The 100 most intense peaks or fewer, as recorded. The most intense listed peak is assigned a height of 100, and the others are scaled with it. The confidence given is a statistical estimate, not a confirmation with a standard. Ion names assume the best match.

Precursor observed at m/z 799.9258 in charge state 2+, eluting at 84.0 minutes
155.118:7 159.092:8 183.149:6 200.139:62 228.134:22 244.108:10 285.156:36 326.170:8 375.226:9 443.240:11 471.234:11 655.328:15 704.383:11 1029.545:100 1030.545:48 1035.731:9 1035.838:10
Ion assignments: y3 +VEK 375.226, y6 +SLE 704.383, y9 +PID 1029.545, b2 +[+57.0215]-GI 228.134, b3 +G 285.156, b4 +W 471.234, a2 200.139, a4 443.240, int. GW 244.108, int. PID 326.170, int. PIDSLE 655.328, imm. W 159.092, y9 13C 1030.545
Best hit: [+57.0215]-GIGWVPIDSLEVEK
Probability correct: 40%
Could also be: something unlisted (prob. 60%)

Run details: Organism: Mus musculus. Experimental condition: material: soleus muscle fiber sarcoplasm, laser-microdissected; extract: tryptic digest. The proteins had been digested by trypsin. The spectra were recorded on Q Exactive.